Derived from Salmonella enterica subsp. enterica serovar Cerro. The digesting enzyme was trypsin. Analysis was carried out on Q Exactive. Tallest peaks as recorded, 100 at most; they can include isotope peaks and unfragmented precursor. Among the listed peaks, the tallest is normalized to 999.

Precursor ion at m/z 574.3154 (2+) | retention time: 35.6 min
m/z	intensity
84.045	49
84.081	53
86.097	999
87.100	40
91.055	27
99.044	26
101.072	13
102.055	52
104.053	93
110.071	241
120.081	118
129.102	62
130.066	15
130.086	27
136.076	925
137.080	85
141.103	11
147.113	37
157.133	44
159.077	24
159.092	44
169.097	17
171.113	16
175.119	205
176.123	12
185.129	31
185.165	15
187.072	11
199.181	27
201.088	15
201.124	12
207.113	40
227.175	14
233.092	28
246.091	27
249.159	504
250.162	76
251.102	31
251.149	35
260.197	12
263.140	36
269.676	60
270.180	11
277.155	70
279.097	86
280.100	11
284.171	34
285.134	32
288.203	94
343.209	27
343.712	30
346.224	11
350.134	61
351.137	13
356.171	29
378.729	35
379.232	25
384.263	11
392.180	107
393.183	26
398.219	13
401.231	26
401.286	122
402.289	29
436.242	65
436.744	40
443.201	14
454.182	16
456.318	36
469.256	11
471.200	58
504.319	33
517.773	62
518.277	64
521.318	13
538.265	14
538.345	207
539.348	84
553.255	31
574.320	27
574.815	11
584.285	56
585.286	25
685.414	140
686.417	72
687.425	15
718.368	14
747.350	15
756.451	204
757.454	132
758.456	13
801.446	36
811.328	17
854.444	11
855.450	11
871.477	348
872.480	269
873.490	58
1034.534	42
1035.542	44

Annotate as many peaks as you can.
86.097 -> Imm-L/I; 87.100 -> Imm-L/I iso1; 110.071 -> Imm-H; 120.081 -> Imm-F; 136.076 -> Imm-Y; 137.080 -> Imm-Y iso1; 159.077 -> internal DA-CO; 175.119 -> y1; 176.123 -> y1 iso1; 187.072 -> internal DA; 199.181 -> internal LI-CO; 227.175 -> internal LI; 249.159 -> a2; 250.162 -> a2 iso1; 251.102 -> internal YD-CO; 251.149 -> internal HL; 269.676 -> y4(2+); 270.180 -> y4(2+) iso1; 277.155 -> b2; 279.097 -> internal YD; 280.100 -> internal YD iso1; 285.134 -> internal FH; 288.203 -> y2; 343.209 -> y5(2+); 350.134 -> internal YDA; 351.137 -> internal YDA iso1; 356.171 -> internal AFH; 378.729 -> y6(2+); 379.232 -> y6(2+) iso1; 384.263 -> y3-NH3; 392.180 -> b3; 393.183 -> b3 iso1; 398.219 -> internal FHL; 401.286 -> y3; 402.289 -> y3 iso1; 436.242 -> y7(2+); 436.744 -> y7(2+) iso1; 469.256 -> internal AFHL; 471.200 -> internal DAFH; 517.773 -> y8(2+); 518.277 -> y8(2+) iso1; 521.318 -> y4-NH3; 538.345 -> y4; 539.348 -> y4 iso1; 574.320 -> precursor(2+); 685.414 -> y5; 686.417 -> y5 iso1; 687.425 -> y5 iso2; 747.350 -> b6; 756.451 -> y6; 757.454 -> y6 iso1; 758.456 -> y6 iso2; 854.444 -> y7-NH3; 855.450 -> y7-NH3 iso1; 871.477 -> y7; 872.480 -> y7 iso1; 873.490 -> y7 iso2; 1034.534 -> y8; 1035.542 -> y8 iso1

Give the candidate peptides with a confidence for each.
LYDAFHLIR
Conf.: 99%
Alternative assignments: none